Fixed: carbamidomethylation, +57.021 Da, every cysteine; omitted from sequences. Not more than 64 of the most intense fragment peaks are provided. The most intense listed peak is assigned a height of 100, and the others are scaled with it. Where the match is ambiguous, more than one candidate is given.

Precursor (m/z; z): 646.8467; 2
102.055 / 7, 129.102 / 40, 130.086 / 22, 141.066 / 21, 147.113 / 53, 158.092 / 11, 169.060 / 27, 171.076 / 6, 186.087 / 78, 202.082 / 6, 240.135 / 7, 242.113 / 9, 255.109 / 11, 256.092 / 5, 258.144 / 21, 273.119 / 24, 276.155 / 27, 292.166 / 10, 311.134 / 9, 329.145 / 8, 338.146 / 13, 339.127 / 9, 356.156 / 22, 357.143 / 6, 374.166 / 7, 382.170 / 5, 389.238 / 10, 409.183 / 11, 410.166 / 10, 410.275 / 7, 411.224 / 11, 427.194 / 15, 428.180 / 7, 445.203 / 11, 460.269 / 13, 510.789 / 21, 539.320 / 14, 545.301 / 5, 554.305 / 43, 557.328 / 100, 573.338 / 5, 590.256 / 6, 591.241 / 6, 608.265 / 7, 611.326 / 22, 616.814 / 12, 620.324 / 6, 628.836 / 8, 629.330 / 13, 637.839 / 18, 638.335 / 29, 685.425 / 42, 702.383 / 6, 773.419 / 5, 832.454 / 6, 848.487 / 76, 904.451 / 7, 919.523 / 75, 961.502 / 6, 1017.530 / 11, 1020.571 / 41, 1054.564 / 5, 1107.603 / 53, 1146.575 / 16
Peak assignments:
147.113 y1 +K
276.155 y2 +E
389.238 y3 +L
557.328 y5 +PA
685.425 y6 +K
848.487 y7 +Y
919.523 y8 +A
1020.571 y9 +T
510.789 y9 2+
1107.603 y10 +S
554.305 y10 2+
611.326 y11 2+ +N
186.087 b2 +AN
273.119 b3 +S
374.166 b4 +T
445.203 b5 +A
608.265 b6 +Y
904.451 b9 +KPA
1017.530 b10 +L
1146.575 b11 +E
129.102 y1-H2O
130.086 y1-NH3
258.144 y2-H2O
539.320 y5-H2O
545.301 y10-H2O 2+
169.060 b2-NH3
255.109 b3-H2O
256.092 b3-NH3
356.156 b4-H2O
357.143 b4-NH3
427.194 b5-H2O
428.180 b5-NH3
590.256 b6-H2O
591.241 b6-NH3
158.092 a2
637.839 precursor-H2O 2+
638.335 precursor-NH3 2+
202.082 int. NS
292.166 int. YK
410.275 int. KPAL
411.224 int. PALE
102.055 Imm-E
Proposed peptides:
  ANSTAYKPALEK, 99%
Elemental formula: C57H93N15O19
Calculated mass: 1291.6772 Da
Error: +1.3 ppm
Share of listed intensity explained: 84%
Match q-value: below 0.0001
Stretches of unproven order: P8-A9

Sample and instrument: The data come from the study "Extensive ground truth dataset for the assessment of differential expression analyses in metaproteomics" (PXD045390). The enzyme used for digestion was trypsin. Spectra were recorded on Orbitrap Exploris 480 using HCD fragmentation.